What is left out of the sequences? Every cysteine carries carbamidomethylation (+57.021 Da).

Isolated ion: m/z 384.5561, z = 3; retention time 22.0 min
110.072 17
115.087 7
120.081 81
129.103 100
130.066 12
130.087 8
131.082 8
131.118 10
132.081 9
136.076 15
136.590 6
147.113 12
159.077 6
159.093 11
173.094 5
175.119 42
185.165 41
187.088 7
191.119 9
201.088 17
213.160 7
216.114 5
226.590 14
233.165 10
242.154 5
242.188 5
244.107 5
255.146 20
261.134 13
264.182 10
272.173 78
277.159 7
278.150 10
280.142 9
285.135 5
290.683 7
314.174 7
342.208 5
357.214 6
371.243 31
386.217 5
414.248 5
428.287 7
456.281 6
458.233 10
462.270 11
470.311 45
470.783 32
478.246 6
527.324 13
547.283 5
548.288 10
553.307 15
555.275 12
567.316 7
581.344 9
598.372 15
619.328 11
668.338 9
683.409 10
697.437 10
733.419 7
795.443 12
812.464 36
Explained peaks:
120.081  Imm-F
175.119  y1
233.165  a2
733.419  y6
Match: FISATDTIKR (toss-up, 50%); VLERVYGTSK (long shot, 5%)
Observed mass: 1150.646 Da
Another precursor seems to contribute: VIKDVQVVPR, charge 3, m/z 384.91; its peaks: b2 213.160, y2 272.173, y3 371.243, b4 456.281, y4 470.311, b6 683.409, y6 697.437, y7 812.464

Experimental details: Source species: Arabidopsis thaliana. Cleavage enzyme: trypsin. Acquisition details: instrument Orbitrap Exploris 240, fragmentation HCD.